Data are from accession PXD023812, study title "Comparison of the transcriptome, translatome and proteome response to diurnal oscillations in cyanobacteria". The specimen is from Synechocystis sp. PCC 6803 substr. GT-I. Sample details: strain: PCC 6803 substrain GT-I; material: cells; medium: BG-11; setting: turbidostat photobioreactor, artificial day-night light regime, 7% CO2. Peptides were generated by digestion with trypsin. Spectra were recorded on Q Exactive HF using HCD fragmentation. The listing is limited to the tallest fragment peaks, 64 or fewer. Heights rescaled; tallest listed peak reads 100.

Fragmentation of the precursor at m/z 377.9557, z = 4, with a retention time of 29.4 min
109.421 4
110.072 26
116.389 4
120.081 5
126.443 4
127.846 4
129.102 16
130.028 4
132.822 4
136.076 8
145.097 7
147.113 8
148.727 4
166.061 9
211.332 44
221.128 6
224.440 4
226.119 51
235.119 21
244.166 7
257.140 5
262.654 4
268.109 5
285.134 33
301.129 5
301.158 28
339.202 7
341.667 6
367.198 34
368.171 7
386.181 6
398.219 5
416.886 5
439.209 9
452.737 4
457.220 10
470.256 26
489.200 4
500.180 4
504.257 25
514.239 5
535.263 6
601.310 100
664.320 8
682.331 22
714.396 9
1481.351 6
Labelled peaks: {"y1 +K": 147.113, "y3 +YG": 367.198, "y4 +H": 504.257, "y5 +P": 601.310, "y5 2+": 301.158, "y6 +I": 714.396, "y8 2+ +PQ": 470.256, "y11 3+ +HTA": 416.886, "b3 +IFH": 398.219, "y1-H2O": 129.102, "internal PQ": 226.119, "internal PH": 235.119, "internal FH-CO": 257.140, "internal FH": 285.134, "internal HY": 301.129, "internal PQI": 339.202, "internal FHT-H2O": 368.171, "internal FHT": 386.181, "internal FHTA": 457.220, "imm(H)": 110.072, "imm(F)": 120.081, "imm(Y)": 136.076}
Matches:
1) IFHTAPQIPHYGK, 99%
Modified residues: none; Elemental formula: C72H105N19O17; Share of listed intensity explained: 70%; Backbone bonds with an ion: 8 of 12; From protein: Methionine aminopeptidase A (slr0918, P53579)